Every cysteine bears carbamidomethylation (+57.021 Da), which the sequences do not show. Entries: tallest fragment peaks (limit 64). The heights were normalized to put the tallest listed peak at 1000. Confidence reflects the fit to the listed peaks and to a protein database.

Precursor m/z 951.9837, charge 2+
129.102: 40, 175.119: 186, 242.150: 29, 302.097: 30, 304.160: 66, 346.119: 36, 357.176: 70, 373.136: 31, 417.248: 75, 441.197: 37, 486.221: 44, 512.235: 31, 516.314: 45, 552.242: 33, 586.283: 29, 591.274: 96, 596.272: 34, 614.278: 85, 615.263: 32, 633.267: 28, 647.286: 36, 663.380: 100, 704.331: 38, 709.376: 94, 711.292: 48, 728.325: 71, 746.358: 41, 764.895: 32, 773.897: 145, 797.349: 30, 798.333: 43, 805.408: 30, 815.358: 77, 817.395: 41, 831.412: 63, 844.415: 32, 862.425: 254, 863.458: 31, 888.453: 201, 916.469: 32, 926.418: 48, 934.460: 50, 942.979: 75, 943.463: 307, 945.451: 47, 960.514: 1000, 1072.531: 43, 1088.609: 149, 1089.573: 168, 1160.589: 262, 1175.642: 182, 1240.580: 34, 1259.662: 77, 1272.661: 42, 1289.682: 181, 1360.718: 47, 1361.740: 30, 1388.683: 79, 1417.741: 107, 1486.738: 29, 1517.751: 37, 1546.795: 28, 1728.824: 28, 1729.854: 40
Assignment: AGLDEGANSKPAEFVIER
Assignment confidence: 99%
Monoisotopic mass: 1901.9483 Da
Error: +2.4 ppm
Explained intensity: 68%
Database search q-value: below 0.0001
Observed mass: 1901.953 Da
Peak labels:
129.102: 40 ?, 175.119: 186 y1, 242.150: 29 b3, 302.097: 30 internal DEG, 304.160: 66 y2, 346.119: 36 ?, 357.176: 70 b4, 373.136: 31 internal DEGA, 417.248: 75 y3, 441.197: 37 ?, 486.221: 44 b5, 512.235: 31 b11-NH3^2+, 516.314: 45 y4, 552.242: 33 ?, 586.283: 29 a7, 591.274: 96 ?, 596.272: 34 b7-H2O, 614.278: 85 b7, 615.263: 32 ?, 633.267: 28 ?, 647.286: 36 ?, 663.380: 100 y5, 704.331: 38 ?, 709.376: 94 y13^2+, 711.292: 48 b8-NH3, 728.325: 71 b8, 746.358: 41 ?, 764.895: 32 y14-H2O^2+, 773.897: 145 y14^2+, 797.349: 30 b9-H2O, 798.333: 43 b9-NH3, 805.408: 30 ?, 815.358: 77 b9, 817.395: 41 ?, 831.412: 63 y15^2+, 844.415: 32 ?, 862.425: 254 ?, 863.458: 31 y7, 888.453: 201 ?, 916.469: 32 y17^2+, 926.418: 48 b10-NH3, 934.460: 50 ?, 942.979: 75 precursor-H2O^2+, 943.463: 307 b10, 945.451: 47 ?, 960.514: 1000 y8, 1072.531: 43 ?, 1088.609: 149 y9, 1089.573: 168 ?, 1160.589: 262 ?, 1175.642: 182 y10, 1240.580: 34 b13, 1259.662: 77 ?, 1272.661: 42 y11-NH3, 1289.682: 181 y11, 1360.718: 47 y12, 1361.740: 30 ?, 1388.683: 79 ?, 1417.741: 107 y13, 1486.738: 29 b15, 1517.751: 37 ?, 1546.795: 28 y14, 1728.824: 28 b17, 1729.854: 40 ?

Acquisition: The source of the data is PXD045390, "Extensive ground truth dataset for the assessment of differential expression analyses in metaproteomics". Enzymatic digestion was performed using trypsin. The spectra come from Orbitrap Exploris 480, and fragmentation was by HCD.